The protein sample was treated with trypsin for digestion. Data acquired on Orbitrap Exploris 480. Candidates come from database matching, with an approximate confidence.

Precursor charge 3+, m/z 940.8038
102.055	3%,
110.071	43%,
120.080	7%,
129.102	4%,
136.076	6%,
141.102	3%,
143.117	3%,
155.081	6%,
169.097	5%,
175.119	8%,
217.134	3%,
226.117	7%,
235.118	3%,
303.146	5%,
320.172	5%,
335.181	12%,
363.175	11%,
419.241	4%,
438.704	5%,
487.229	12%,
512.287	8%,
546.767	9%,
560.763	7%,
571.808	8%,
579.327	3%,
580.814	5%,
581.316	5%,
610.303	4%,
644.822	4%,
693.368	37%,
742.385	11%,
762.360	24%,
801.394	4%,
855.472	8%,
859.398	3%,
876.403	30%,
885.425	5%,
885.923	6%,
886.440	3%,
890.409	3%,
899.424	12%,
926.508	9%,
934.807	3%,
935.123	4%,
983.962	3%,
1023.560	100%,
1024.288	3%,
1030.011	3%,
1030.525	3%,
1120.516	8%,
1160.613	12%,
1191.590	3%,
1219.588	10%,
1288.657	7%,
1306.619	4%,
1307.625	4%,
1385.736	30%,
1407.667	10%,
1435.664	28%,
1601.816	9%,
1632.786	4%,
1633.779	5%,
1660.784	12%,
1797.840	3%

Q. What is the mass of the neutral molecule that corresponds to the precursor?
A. 2819.390 Da, the result of (m/z minus 1.00728) times 3.

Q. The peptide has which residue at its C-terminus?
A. Arginine (R).

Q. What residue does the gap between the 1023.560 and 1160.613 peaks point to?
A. That is a gap of 137.053, so it matches histidine (H) (residue mass 137.059).

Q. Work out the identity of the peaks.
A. y(1) = 175.119, y(5) = 579.327, y(6) = 742.385, y(7) = 855.472, y(8) = 926.508, y(9) = 1023.560, y(9)^2 = 512.287, y(10) = 1160.613, y(10)^2 = 580.814, y(12) = 1288.657, y(13) = 1385.736, y(13)^2 = 693.368, y(15) = 1601.816, y(15)^2 = 801.394, y(19)^2 = 1030.011, b(2) = 320.172, b(3) = 419.241, b(6) = 762.360, b(7) = 876.403, b(7)^2 = 438.704, b(8)^2 = 487.229, b(9) = 1120.516, b(9)^2 = 560.763, b(10) = 1219.588, b(10)^2 = 610.303, b(11) = 1306.619, b(12) = 1435.664, b(15) = 1660.784, b(16) = 1797.840, b(16)^2 = 899.424, b(2)-NH3 = 303.146, b(11)-H2O^2 = 644.822, b(16)-H2O^2 = 890.409, a(10) = 1191.590, a(12) = 1407.667, a(15) = 1632.786, prec-H2O^3 = 934.807, prec-NH3^3 = 935.123, int(PA-CO) = 141.102, int(PG) = 155.081, int(PA) = 169.097, int(PGA) = 226.117, int(HP) = 235.118, int(PGAH) = 363.175, Imm-E = 102.055, Imm-H = 110.071, Imm-F = 120.080, Imm-Y = 136.076, y(10)^2+i = 581.316, b(11)+i = 1307.625, a(15)+i = 1633.779

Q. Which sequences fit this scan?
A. YRVPMDNPFVSEPGAHPAIYAYGIR, confident, 99%

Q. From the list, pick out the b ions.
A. b2, b3, b6, b7, b8, b9, b10, b11, b12, b15 and b16.

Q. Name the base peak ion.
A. The m/z 1023.560 peak is y(9), meaning the last 9 residues (PAIYAYGIR), charge 1+.

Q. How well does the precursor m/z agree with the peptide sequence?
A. The m/z should be 940.8024 in theory, so the error is +1.5 ppm.